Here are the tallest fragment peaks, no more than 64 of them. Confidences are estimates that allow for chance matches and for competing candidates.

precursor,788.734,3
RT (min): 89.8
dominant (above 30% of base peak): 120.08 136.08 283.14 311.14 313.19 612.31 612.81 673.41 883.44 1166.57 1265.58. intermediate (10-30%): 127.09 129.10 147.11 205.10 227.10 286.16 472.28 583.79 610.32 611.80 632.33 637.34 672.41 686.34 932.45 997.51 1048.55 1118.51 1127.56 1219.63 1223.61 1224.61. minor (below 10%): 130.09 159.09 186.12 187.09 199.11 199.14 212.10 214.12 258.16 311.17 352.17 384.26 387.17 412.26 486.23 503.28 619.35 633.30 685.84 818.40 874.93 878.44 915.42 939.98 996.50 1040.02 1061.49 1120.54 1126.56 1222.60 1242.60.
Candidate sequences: {"VWAELPNVNVDGSLDHETQLK": "very likely, 90%"}
Chemical formula: C104H162N28O35
Explained intensity: 18%
Cleavages seen: 6 of 20
Taxon: Mus musculus
Observed mass: 2363.180 Da
Fragment matches: {"y1": 147.11, "y10": 1127.56, "y11": 1242.60, "y16++": 883.44, "y17++": 939.98, "y19++": 1040.02, "b2": 286.16, "b4": 486.23, "y1-H2O": 129.10, "y1-NH3": 130.09, "y4-NH3": 472.28, "y16-NH3++": 874.93, "a2": 258.16, "int. PNV": 311.17, "int. VNV": 313.19, "int. WAE": 387.17, "W immonium": 159.09}
Probably co-isolated: YFFGENWEEQVK, 2+, precursor 788.36. Ions: b2 311.14, y4 503.28, y5 632.33, y6 818.40, y7 932.45, y8 1061.49, y9 1118.51, y10 1265.58

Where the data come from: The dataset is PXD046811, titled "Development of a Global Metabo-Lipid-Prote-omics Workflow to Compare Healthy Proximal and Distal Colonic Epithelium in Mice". The sample was obtained from Mus musculus. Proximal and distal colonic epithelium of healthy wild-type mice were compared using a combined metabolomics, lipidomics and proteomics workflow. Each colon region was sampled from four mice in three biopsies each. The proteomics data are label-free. The sample: genotype: wild type; health: healthy. Protein cleavage by trypsin. Fragmentation: HCD; instrument: Q Exactive HF-X.